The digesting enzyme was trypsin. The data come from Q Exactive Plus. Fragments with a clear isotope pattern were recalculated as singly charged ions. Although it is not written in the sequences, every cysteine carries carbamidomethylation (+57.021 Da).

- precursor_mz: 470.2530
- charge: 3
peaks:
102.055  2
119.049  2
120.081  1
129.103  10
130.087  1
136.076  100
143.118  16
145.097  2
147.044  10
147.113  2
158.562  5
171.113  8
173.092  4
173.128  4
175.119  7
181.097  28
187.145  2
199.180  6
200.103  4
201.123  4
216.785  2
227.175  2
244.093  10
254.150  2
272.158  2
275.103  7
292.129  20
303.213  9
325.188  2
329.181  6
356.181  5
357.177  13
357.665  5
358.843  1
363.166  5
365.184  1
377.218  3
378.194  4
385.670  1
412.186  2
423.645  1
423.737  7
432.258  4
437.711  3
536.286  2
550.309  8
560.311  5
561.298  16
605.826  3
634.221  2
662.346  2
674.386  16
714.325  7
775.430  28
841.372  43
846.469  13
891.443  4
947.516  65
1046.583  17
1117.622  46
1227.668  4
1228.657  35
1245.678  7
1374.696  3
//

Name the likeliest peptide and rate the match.
YQAVTATLEEKR
Posterior probability: 99%

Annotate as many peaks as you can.
136.076 (immonium Y) | 947.516 (y8) | 1117.622 (y10) | 1228.657 (y11-17) | 775.430 (y6) | 292.129 (b2) | 1046.583 (y9) | 143.118 (internal AV-28) | 674.386 (y5) | 561.298 (y4) | 846.469 (y7) | 303.213 (y2) | 171.113 (internal AV) | 550.309 (y10-18(2+)) | 1245.678 (y11) | 423.737 (y7(2+)) | 275.103 (b2-17) | 175.119 (y1) | 329.181 (y5-17(2+)) | 363.166 (b3) | 1227.668 (y11-18) | 432.258 (y3) | 173.128 (internal VT-28) | 173.092 (internal TA) | 200.103 (internal QA) | 201.123 (internal VT) | 254.150 (internal AVT-18) | 272.158 (internal AVT) | 102.055 (immonium E) | 145.097 (internal TA-28)

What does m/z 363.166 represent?
That's b3 at m/z 363.166, in other words the first 3 residues (YQA), charge 1+.

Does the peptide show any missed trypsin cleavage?
1 altogether: after K11.

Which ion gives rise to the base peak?
Identity of m/z 136.076: immonium Y - the immonium ion of tyrosine.